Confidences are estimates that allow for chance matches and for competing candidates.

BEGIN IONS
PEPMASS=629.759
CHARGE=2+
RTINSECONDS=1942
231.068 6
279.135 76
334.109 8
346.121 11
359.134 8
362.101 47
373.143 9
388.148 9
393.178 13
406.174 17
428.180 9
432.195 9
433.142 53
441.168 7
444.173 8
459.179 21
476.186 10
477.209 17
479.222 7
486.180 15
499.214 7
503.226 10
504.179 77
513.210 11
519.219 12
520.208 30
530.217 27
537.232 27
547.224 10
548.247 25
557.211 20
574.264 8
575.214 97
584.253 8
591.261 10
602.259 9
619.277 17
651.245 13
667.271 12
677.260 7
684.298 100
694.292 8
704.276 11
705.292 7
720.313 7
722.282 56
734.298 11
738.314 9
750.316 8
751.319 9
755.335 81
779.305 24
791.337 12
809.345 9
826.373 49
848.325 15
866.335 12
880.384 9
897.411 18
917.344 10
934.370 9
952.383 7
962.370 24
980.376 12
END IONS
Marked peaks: 684.30 y6; 575.21 b6; 755.34 y7; 504.18 b5; 279.14 y2; 722.28 b7; 433.14 b4; 826.37 y8; 362.10 b3; 520.21 y5-NH3; 537.23 y5; 779.31 b8; 962.37 b10-H2O; 557.21 b6-H2O; 897.41 y9; 406.17 internal FGSN; 848.33 b9-H2O; 393.18 y3; 667.27 y6-NH3; 866.34 b9; 980.38 b10; 519.22 y5-H2O; 704.28 b7-H2O; 880.38 y9-NH3; 809.35 y8-NH3; 738.31 y7-NH3; 334.11 a3; 694.29 a7; 952.38 a10
Match: DDMAAAFGSNPY (near certain)
Formula: C54H75N13O20S; Cleavages seen: 8 of 11; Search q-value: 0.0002; Measured neutral mass: 1257.503 Da

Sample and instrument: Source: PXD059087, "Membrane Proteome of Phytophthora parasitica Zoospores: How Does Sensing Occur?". The material is from Phytophthora nicotianae. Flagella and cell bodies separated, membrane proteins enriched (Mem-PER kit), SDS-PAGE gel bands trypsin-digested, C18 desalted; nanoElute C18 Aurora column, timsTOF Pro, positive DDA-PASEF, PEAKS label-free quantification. Protein digestion was performed with trypsin. Recorded on timsTOF Pro.